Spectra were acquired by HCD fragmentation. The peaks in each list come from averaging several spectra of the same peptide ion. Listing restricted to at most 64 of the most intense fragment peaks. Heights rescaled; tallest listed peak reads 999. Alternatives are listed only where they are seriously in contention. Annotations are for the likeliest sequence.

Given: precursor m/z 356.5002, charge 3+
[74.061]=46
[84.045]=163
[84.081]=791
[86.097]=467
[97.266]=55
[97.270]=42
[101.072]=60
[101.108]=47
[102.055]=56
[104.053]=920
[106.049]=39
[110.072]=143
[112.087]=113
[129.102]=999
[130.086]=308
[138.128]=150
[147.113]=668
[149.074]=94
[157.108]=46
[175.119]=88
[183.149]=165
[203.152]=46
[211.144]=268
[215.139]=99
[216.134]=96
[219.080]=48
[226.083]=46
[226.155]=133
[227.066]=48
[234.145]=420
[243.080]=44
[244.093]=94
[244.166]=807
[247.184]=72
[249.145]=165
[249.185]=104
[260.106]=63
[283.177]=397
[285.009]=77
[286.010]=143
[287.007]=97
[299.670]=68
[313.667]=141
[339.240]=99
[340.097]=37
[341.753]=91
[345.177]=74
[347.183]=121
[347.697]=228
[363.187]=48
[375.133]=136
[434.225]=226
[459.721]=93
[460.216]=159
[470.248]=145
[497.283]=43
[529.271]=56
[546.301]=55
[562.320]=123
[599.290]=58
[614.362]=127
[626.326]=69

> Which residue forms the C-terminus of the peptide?
Lysine (K).

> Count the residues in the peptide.
It contains 9 residues.

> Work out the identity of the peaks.
y1	147.113
y1++	74.061
y2	234.145
y3	363.187
y4	434.225
y5	562.320
y6++	347.183
b2	260.106
b3	375.133
y1-H2O	129.102
y1-NH3	130.086
y2-H2O	216.134
y3-H2O	345.177
y8-H2O++	459.721
y8-NH3++	460.216
b2-NH3	243.080
immonium E-H2O	84.045
immonium K-NH3	84.081
immonium Q	101.072
immonium K	101.108
immonium E	102.055
immonium M	104.053

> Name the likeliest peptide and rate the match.
1. MQDMKAESK | high, 99%

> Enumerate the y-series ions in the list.
y1, y2, y3, y4, y5 and y6.

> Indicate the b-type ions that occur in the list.
b2 and b3.

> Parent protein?
PTS system mannitol-specific EIICBA component (mtlA, P00550), residues 352 to 360.